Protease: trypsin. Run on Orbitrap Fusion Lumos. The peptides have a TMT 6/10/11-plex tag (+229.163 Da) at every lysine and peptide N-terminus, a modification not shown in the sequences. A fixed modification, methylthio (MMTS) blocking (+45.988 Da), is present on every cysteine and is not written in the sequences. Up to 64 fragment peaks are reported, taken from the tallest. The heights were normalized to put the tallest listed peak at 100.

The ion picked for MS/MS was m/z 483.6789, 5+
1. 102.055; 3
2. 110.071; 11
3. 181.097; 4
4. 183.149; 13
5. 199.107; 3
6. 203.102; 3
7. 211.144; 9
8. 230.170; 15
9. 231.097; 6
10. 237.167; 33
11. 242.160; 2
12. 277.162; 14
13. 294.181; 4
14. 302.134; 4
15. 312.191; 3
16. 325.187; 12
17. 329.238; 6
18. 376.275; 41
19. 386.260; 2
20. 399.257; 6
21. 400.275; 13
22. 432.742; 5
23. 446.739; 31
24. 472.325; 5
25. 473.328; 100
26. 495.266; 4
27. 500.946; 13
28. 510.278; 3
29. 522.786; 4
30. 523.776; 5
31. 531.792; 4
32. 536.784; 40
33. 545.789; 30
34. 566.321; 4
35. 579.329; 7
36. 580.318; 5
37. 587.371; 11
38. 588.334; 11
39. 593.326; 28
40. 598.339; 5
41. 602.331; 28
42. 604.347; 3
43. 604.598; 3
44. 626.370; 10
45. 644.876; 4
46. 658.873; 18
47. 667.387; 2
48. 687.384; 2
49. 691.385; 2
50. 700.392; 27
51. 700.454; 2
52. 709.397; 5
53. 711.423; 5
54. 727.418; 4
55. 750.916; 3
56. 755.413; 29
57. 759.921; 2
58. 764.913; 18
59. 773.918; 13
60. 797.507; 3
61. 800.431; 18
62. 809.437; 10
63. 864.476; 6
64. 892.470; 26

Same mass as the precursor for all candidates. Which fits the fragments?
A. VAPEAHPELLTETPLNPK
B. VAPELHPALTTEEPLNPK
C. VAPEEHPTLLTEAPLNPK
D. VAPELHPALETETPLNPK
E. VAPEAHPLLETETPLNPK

VAPEEHPTLLTEAPLNPK, choice C. Tally of matched b and y ions: 11 for A, 11 for B, 20 for C, 11 for D and 11 for E.

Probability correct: 99%
Assigned peaks: 102.055 imm(E) | 110.071 imm(H) | 181.097 internal-PT-H2O | 183.149 internal-PL-CO | 199.107 internal-PT | 203.102 internal-TE-CO | 211.144 internal-PL | 230.170 cleaved tag | 231.097 internal-TE | 237.167 y2++ | 294.181 internal-PTL-H2O | 302.134 internal-TEA | 312.191 internal-PTL | 325.187 internal-PLN | 329.238 b1 | 376.275 y1 | 399.257 y5++ | 400.275 b2 | 446.739 b6++ | 473.328 y2 | 495.266 b7++ | 536.784 b8-H2O++ | 545.789 b8++ | 587.371 y3 | 593.326 b9-H2O++ | 602.331 b9++ | 604.347 precursor++++ | 604.598 precursor++++ isotope | 626.370 b4 | 658.873 b10++ | 700.392 b11-H2O++ | 700.454 y4 | 709.397 b11++ | 727.418 a5 | 755.413 b5 | 764.913 b12-H2O++ | 773.918 b12++ | 797.507 y5 | 800.431 b13-H2O++ | 809.437 b13++ | 864.476 a6 | 892.470 b6